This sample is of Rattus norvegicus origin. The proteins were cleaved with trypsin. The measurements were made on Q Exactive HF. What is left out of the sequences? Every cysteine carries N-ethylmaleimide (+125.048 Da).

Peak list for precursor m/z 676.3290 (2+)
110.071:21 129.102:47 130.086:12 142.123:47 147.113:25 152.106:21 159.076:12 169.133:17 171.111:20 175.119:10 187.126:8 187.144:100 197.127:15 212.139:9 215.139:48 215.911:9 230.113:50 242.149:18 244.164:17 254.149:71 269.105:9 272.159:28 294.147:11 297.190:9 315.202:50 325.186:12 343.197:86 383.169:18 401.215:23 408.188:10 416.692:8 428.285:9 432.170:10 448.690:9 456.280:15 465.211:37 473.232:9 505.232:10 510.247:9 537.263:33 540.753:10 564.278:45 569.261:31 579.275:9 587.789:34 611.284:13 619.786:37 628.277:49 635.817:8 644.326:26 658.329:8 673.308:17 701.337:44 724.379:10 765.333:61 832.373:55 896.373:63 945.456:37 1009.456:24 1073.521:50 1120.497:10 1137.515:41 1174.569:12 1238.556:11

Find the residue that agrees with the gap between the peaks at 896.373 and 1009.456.
Here the gap is 113.083, a match for leucine or isoleucine (L/I) with its residue mass of 113.084.

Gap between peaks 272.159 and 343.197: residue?
The peaks are 71.038 apart, matching alanine (A) with residue mass 71.037.

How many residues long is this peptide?
Its length is 12 residues.

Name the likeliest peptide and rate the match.
LTGAIMHYGNM[+15.9949]K
Est. probability: 0.99

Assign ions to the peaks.
110.07 is imm H; 129.10 is y1-H2O; 130.09 is y1-NH3; 147.11 is y1; 159.08 is int(TG); 187.14 is a2; 197.13 is b2-H2O; 215.14 is b2; 230.11 is int(TGA); 242.15 is int(GAI); 244.16 is a3; 254.15 is b3-H2O; 269.11 is int(MH); 272.16 is b3; 294.15 is y2; 315.20 is a4; 325.19 is b4-H2O; 343.20 is b4; 383.17 is y6(2+); 401.22 is y4-CH4SO; 408.19 is y3; 416.69 is y7-CH4SO(2+); 428.29 is a5; 432.17 is int(MHY); 448.69 is y7(2+); 456.28 is b5; 465.21 is y4; 473.23 is y8-CH4SO(2+); 505.23 is y8(2+); 537.26 is y10-CH4SO(2+); 540.75 is y9(2+); 564.28 is y5-CH4SO; 569.26 is y10(2+); 587.79 is y11-CH4SO(2+); 619.79 is y11(2+); 628.28 is y5; 644.33 is precursor-CH4SO(2+); 701.34 is y6-CH4SO; 724.38 is b7; 765.33 is y6; 832.37 is y7-CH4SO; 896.37 is y7; 945.46 is y8-CH4SO; 1009.46 is y8; 1073.52 is y10-CH4SO; 1120.50 is y10-NH3; 1137.52 is y10; 1174.57 is y11-CH4SO; 1238.56 is y11

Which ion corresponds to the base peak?
The ion observed at m/z 187.144 is a2. It represents the first 2 residues (LT), charge 1+, minus CO.

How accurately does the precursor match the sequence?
The error is +0.8 ppm relative to the theoretical m/z of 676.3285.

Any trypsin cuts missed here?
Zero missed sites.

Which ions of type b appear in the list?
b2, b3, b4, b5 and b7.